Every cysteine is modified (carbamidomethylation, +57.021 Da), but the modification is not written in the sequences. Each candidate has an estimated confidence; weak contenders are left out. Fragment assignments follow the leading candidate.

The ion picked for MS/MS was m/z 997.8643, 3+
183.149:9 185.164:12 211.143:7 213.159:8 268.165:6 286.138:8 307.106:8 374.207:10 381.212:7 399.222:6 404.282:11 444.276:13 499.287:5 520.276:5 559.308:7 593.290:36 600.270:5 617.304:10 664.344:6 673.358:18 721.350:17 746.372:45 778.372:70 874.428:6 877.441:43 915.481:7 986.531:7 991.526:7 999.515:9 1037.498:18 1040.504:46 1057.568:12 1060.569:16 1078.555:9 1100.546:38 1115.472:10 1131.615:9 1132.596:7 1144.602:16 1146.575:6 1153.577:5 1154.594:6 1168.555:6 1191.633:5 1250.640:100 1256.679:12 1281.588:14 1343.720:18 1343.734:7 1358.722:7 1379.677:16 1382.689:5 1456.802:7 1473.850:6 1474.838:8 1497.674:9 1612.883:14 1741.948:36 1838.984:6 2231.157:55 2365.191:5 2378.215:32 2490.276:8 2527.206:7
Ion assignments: nothing assigned
Top hit: none found
Precursor neutral mass: 2990.571 Da

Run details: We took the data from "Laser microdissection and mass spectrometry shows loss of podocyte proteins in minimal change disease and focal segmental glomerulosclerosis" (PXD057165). Organism: Homo sapiens. The proteins underwent trypsin digestion. Spectra from Q Exactive.